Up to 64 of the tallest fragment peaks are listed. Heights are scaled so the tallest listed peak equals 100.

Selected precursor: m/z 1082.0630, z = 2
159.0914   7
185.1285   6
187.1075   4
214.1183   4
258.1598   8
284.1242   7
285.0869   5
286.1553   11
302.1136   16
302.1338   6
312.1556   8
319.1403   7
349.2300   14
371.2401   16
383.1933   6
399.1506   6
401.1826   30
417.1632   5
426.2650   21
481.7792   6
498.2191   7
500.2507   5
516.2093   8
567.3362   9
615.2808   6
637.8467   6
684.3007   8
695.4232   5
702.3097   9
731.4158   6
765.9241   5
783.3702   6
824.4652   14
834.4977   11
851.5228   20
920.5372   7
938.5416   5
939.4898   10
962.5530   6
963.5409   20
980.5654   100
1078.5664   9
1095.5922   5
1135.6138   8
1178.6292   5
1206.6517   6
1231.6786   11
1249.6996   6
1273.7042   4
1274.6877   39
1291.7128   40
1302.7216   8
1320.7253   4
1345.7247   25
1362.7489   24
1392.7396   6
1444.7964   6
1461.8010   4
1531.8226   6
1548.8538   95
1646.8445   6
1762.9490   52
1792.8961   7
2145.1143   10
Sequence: VWDVDSVAPVDEGPIGRPVR
Confidence in the match: high, 99%
Other possibilities: nothing close
Formula: C96H151N27O30; Precursor error: -0.3 ppm; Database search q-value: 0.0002; Protein: Small ribosomal subunit protein RACK1 (rack-1, Q21215); Location: 44-63; Species: Caenorhabditis elegans; Measured neutral mass: 2162.111 Da; Residues whose order the peaks leave open: V1-W2, P9-V10, G13-R17, P18-R20
Marked peaks:
* 371.2401 = y3
* 851.5228 = y8
* 980.5654 = y9
* 1095.5922 = y10
* 1291.7128 = y12
* 1362.7489 = y13
* 731.4158 = y14(2+)
* 1548.8538 = y15
* 1762.9490 = y17
* 939.4898 = y18(2+)
* 286.1553 = b2
* 401.1826 = b3
* 500.2507 = b4
* 615.2808 = b5
* 702.3097 = b6
* 1792.8961 = b17
* 567.3362 = y5-NH3
* 834.4977 = y8-NH3
* 962.5530 = y9-H2O
* 963.5409 = y9-NH3
* 1078.5664 = y10-NH3
* 1273.7042 = y12-H2O
* 1274.6877 = y12-NH3
* 637.8467 = y12-NH3(2+)
* 1345.7247 = y13-NH3
* 1444.7964 = y14-NH3
* 1531.8226 = y15-NH3
* 765.9241 = y15-H2O(2+)
* 1646.8445 = y16-NH3
* 684.3007 = b6-H2O
* 783.3702 = b7-H2O
* 258.1598 = a2
* 187.1075 = internal-SV
* 284.1242 = internal-EGP
* 302.1136 = internal-WD
* 302.1338 = internal-VDS
* 312.1556 = internal-PVD
* 383.1933 = internal-APVD
* 399.1506 = internal-DEGP
* 417.1632 = internal-DVDS
* 498.2191 = internal-PVDEG
* 516.2093 = internal-WDVD
* 159.0914 = imm. W

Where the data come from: The sample was prepared from Caenorhabditis elegans. Sample details: strain: syp-4::ha(ie29); gfp::cosa-1(meIs8); genotype: HA-tagged SYP-4, GFP-tagged COSA-1; material: meiotic nuclei from germline; time: young adult (48 hours after L1); medium: peptone-enriched nematode growth medium with E. coli OP50; treatment: bait: anti-HA antibody (SYP-4::HA); extract: anti-HA immunoprecipitation, in-gel digestion. Cleavage enzyme: chymotrypsin.